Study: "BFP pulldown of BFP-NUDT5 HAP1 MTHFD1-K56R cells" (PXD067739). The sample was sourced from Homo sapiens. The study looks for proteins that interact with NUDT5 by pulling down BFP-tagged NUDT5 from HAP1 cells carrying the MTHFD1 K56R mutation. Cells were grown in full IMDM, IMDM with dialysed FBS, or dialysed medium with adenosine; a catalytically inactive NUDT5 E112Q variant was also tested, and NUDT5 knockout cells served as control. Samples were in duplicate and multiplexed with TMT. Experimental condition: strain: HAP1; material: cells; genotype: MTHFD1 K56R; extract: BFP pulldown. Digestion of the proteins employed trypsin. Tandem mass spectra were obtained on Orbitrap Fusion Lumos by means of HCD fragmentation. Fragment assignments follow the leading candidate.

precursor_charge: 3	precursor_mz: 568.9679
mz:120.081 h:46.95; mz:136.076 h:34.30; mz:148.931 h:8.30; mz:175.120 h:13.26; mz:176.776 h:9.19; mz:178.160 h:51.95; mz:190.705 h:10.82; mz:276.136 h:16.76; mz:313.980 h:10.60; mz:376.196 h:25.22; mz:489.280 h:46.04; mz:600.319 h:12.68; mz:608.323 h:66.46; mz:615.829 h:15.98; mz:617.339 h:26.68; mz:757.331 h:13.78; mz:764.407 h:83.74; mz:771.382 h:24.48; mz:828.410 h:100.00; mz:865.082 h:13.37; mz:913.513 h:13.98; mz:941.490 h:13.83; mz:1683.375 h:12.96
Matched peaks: 175.12 y1; 376.20 y3; 489.28 y4; 617.34 y5; 764.41 y6; 608.32 b3; 771.38 b4; 828.41 b5; 941.49 b6; 276.14 internal FQ; 120.08 Imm-F; 136.08 Imm-Y
Call: [TMTpro]-STDYGIFQINSR
Confidence: 99%
Formula: C69[13C]7H118N18[15N]2O24
Calculated mass: 1703.8803 Da
Explained intensity: 74%
Cleavages seen: 8 of 11
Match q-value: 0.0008
Protein: Lysozyme C (LYZ, P61626)
Protein positions: 69-80
Protein's organism: Homo sapiens
Observed mass: 1703.882 Da
Order not fixed by the main ion series: S1-D3, N10-S11